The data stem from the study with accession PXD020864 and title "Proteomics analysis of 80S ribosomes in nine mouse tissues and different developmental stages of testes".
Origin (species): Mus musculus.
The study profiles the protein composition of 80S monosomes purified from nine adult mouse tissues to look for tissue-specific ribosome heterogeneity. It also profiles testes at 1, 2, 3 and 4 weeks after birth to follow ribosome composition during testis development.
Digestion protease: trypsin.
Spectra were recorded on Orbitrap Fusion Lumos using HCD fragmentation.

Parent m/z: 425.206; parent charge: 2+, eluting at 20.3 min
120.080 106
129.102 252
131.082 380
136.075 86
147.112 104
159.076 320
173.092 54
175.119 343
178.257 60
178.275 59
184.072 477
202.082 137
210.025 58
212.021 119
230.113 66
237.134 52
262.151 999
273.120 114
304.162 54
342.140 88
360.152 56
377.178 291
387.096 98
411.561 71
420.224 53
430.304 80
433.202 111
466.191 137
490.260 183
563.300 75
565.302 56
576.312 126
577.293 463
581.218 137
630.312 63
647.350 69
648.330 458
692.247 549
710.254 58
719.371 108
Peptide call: (carb)-SASADLSR (0.75); (carb)-SAASDLSR (0.15); none of these (0.10)
Assigned peaks (best match): 131.082 -> int(AS-CO), 159.076 -> int(AS), 175.119 -> y1, 184.072 -> b2-H2O, 202.082 -> b2, 230.113 -> int(ASA), 262.151 -> y2, 342.140 -> b4-H2O, 360.152 -> b4, 490.260 -> y4, 648.330 -> y6, 719.371 -> y7